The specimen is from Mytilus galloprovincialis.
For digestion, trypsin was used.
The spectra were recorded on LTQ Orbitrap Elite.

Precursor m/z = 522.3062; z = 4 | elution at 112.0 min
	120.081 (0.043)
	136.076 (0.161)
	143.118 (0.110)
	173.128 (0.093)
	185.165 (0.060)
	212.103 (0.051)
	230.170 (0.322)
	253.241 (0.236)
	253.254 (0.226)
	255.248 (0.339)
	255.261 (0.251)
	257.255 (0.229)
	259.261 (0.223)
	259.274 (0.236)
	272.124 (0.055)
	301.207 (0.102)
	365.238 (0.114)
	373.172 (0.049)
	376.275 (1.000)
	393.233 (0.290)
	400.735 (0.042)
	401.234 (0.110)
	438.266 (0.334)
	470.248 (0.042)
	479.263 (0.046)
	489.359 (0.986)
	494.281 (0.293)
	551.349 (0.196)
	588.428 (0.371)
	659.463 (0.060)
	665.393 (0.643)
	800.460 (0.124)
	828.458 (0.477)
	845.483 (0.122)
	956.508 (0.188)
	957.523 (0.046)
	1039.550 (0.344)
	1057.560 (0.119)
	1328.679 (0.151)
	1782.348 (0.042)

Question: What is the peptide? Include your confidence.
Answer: [TMT6plex]-AHLNYQTVGDVAVIK[TMT6plex]
ID confidence: almost certain

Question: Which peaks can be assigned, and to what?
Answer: 376.275 y1; 489.359 y2; 588.428 y3; 659.463 y4; 301.207 b1; 438.266 b2; 551.349 b3; 665.393 b4; 828.458 b5; 956.508 b6; 1057.560 b7; 1328.679 b10; 470.248 b6-NH3++; 1039.550 b7-H2O; 800.460 a5; 272.124 VGD internal; 373.172 TVGD internal; 136.076 imm(Y); 230.170 whole tag